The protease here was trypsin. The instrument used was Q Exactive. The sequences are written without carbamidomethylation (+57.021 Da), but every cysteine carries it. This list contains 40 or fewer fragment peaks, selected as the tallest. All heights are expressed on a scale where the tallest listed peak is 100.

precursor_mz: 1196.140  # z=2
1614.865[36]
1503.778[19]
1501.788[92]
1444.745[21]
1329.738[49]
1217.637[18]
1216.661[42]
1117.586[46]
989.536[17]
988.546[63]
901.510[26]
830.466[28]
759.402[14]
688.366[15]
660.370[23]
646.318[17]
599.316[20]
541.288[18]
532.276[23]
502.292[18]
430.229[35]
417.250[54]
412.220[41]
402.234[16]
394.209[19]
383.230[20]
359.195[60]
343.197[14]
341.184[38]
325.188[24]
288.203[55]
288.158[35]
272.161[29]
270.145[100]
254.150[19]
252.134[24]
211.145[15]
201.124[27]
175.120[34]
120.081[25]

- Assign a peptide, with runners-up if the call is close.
  ISSLAASFIGDLVESAGLKDELR (very strong, 99%)

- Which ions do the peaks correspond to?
  120.081 (imm. F) | 175.120 (y1) | 201.124 (b2) | 254.150 (internal SLA-18) | 270.145 (b3-18) | 272.161 (internal SLA) | 288.158 (b3) | 288.203 (y2) | 343.197 (internal SLAA) | 359.195 (internal SSLA) | 383.230 (b4-18) | 417.250 (y3) | 532.276 (y4) | 660.370 (y5) | 759.402 (b8-18) | 830.466 (y7) | 901.510 (y8) | 988.546 (y9) | 1117.586 (y10) | 1216.661 (y11) | 1329.738 (y12) | 1444.745 (y13) | 1501.788 (y14) | 1614.865 (y15)

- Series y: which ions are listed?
  y1, y2, y3, y4, y5, y7, y8, y9, y10, y11, y12, y13, y14 and y15.

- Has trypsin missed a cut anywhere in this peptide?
  n = 1; after K19.